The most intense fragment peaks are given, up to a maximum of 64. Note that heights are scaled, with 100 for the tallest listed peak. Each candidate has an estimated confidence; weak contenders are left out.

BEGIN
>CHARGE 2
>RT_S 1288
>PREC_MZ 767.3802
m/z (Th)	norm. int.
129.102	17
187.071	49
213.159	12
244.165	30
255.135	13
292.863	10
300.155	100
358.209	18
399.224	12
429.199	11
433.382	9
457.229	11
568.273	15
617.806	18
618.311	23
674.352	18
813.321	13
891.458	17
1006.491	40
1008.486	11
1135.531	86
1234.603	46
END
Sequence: DALVEDYNQKNPK [99%]
PTMs: none
Elemental formula: C66H104N18O24
Monoisotopic mass: 1532.7471 Da
Explained intensity: 88%
Bond coverage: 7 of 12
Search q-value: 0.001
Protein match: Glutamate decarboxylase (CPZ25_017700, A0A4P9CDW7)
Location: 227-239
Protein's organism: Eubacterium maltosivorans
Order taken from the database: D1-A2, Y7-K10, P12-K13
Peaks accounted for: 129.102 y1-H2O+; 187.071 b2+; 213.159 int LV; 244.165 y2+; 300.155 b3+; 358.209 y3+; 399.224 b4+; 457.229 int LVED; 568.273 y9++; 617.806 y10++; 618.311 y10++ isotope; 674.352 y11++; 891.458 y7+; 1006.491 y8+; 1135.531 y9+; 1234.603 y10+

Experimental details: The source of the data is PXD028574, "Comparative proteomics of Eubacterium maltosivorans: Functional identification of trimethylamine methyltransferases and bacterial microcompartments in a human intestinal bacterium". Sample: Eubacterium maltosivorans. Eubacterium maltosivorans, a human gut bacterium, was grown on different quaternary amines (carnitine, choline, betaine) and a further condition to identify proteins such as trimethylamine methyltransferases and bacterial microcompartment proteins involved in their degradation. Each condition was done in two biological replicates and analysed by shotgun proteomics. Conditions of this sample: material: cells; medium: basal medium with 2.5 g/L peptone and 2.5 g/L yeast extract; time: late exponential phase. Peptides were generated by digestion with trypsin. Peptides were fragmented with HCD and the spectra were recorded on Orbitrap Exploris 480.